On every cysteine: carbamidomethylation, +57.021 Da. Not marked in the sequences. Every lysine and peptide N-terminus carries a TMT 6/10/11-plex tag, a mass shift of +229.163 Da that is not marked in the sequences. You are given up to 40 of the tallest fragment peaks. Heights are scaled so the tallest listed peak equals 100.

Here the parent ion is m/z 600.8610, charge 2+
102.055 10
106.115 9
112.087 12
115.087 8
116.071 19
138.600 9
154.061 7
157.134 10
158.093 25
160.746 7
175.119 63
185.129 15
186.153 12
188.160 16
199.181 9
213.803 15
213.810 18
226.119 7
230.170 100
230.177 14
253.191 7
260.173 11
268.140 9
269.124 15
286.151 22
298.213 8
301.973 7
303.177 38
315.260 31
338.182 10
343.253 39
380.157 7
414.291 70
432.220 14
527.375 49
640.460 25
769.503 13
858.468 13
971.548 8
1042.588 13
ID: LAIIEEQR
Posterior probability: 98%
Mass error: -0.2 ppm | Share of listed intensity explained: 70% | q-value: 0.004 | Protein: Arginine and glutamate-rich protein 1 (Arglu1, Q9VL63) | Residues: 240-247 | Order not fixed by the main ion series: none
Assigned peaks: {"102.055": "E immonium", "112.087": "R-NH3 immonium", "157.134": "internal-AI-CO", "158.093": "y1-NH3+", "175.119": "y1+", "185.129": "internal-AI", "230.170": "whole tag", "286.151": "y2-NH3+", "298.213": "internal-AII", "303.177": "y2+", "315.260": "a1+", "343.253": "b1+", "414.291": "b2+", "432.220": "y3+", "527.375": "b3+", "640.460": "b4+", "769.503": "b5+", "858.468": "y7+"}

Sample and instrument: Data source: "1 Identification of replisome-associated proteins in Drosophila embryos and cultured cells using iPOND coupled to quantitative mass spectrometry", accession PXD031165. The sample comes from Drosophila melanogaster. Sample conditions: material: whole embryos; time: 3-5 h after egg laying (post-MZT); extract: iPOND streptavidin pull-down of EdU-labelled nascent chromatin; multiplexed conditions: EdU pulse and thymidine chase replicates. enzyme=trypsin. For these spectra the fragmentation method was HCD.